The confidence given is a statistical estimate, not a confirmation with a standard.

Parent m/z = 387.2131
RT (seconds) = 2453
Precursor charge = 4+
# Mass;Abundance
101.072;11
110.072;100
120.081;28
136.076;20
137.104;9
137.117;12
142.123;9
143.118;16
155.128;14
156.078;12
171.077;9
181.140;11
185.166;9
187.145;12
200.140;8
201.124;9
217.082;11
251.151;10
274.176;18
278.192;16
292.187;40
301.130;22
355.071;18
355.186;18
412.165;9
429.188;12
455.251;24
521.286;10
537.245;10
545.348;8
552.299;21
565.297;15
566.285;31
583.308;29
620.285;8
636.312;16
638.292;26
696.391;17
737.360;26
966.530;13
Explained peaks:
101.072 immonium Q
110.072 immonium H
136.076 immonium Y
137.117 y1-H2O
155.128 y1
187.145 a2
217.082 int(TD)
251.151 int(IH)
274.176 y2-H2O
292.187 y2
301.130 int(YH)
429.188 int(QYH)
455.251 y3
552.299 y9++
565.297 y4-H2O
566.285 y4-NH3
583.308 y4
696.391 y5
966.530 y8
Candidates:
* LTDIHGNVLQYHK[Label:13C(6)15N(2)] 0.99
PTMs: a heavy SILAC label on K13; Formula: C63[13C]6H108N18[15N]2O20; Theoretical neutral mass: 1544.8191 Da; Matched intensity: 60%; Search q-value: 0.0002; Protein match: 3'(2'),5'-bisphosphate nucleotidase 1 (BPNT1, O95861); Location: 262-274; Organism: Homo sapiens; Observed mass: 1544.823 Da; Residues whose order the peaks leave open: L1-I4, G6-V8

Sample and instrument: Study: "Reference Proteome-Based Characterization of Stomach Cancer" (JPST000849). Biological source: Homo sapiens. Conditions of this sample: strain: SNU-16; material: cells; health: stomach cancer; fraction: fraction 6. The proteins underwent trypsin digestion. MS2 spectra: HCD, acquired on Q Exactive.